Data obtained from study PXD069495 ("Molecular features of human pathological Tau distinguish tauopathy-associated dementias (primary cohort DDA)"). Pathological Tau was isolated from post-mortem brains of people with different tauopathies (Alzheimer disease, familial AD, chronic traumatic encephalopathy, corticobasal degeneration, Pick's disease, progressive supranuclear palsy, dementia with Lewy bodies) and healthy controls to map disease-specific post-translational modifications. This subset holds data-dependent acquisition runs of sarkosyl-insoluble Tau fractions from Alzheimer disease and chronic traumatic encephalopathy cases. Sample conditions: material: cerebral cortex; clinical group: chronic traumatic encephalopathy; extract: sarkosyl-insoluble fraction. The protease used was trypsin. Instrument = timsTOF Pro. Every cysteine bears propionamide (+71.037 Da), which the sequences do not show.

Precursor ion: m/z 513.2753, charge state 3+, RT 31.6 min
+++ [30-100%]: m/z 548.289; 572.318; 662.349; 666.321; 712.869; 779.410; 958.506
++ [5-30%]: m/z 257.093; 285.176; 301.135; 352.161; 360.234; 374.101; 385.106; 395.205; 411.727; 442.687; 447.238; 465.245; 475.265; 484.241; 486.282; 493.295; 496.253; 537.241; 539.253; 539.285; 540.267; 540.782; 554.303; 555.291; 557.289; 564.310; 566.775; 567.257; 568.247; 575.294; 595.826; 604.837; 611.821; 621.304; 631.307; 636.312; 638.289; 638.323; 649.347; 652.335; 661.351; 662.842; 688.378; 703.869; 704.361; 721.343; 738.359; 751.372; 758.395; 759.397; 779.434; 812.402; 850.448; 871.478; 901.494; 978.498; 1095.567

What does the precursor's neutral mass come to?
1536.804 Da; that is (m/z − 1.00728) times 3.

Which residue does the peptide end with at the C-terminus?
K, that is, lysine.

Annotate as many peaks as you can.
- y3, 447.24
- y9^2, 548.29
- y4, 575.29
- y10^2, 604.84
- y11^2, 662.35
- y5, 688.38
- y12-H2O^2, 703.87
- y12-NH3^2, 704.36
- y12^2, 712.87
- b7, 751.37
- b8, 850.45
- y7, 901.49
- y8, 958.51
- y9, 1095.57

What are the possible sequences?
1. LTDIHGNVLQYHK | 0.99
Another precursor seems to contribute: SQVDHVIWPDGKR, charge 3, m/z 512.94; its peaks: y3 360.23, y4 475.27, b5 567.26, y5 572.32, b6 666.32, y6 758.40, b7 779.41, y7 871.48